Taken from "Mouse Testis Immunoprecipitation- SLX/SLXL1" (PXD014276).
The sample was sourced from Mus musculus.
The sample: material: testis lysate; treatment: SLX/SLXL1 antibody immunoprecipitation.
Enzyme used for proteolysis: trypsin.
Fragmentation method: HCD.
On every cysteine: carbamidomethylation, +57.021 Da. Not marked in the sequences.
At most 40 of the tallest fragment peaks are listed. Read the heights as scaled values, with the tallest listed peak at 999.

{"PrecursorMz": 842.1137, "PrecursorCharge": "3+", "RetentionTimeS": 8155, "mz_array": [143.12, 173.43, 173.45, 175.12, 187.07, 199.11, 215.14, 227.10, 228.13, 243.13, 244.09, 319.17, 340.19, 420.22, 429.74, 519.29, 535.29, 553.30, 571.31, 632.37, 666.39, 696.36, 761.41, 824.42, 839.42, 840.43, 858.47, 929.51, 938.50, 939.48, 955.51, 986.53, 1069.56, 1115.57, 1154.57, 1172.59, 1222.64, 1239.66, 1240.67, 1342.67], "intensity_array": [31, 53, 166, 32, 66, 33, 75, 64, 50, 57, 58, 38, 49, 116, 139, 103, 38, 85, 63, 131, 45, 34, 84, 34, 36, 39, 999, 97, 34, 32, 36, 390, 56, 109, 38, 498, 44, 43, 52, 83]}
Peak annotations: 175.12 = y1 +R, 319.17 = y3 +GS, 420.22 = y4 +T, 519.29 = y5 +V, 632.37 = y6 +I, 761.41 = y7 +E, 858.47 = y8 +P, 429.74 = y8(2+), 929.51 = y9 +A, 986.53 = y10 +G, 1115.57 = y11 +E, 1172.59 = y12 +G, 243.13 = b2 +EI, 571.31 = b5 +INT, 955.51 = b9, 1069.56 = b11 +GG, 1239.66 = b13 +LG, 1154.57 = y12-H2O, 553.30 = b5-H2O, 666.39 = b6-H2O, 839.42 = b8-NH3, 938.50 = b9-NH3, 1222.64 = b13-NH3, 215.14 = a2, 187.07 = int(GE), 199.11 = int(PE-CO), 227.10 = int(PE), 228.13 = int(IN), 244.09 = int(GEG), 340.19 = int(PEI), 1240.67 = b13+i
Interpretation: EIINTIDGVGGLGIGEGAPEIVTGSR - 99%
Chemical formula: C108H182N30O39
Calculated mass: 2523.3180 Da
Error: +0.5 ppm
Measured neutral mass: 2523.319 Da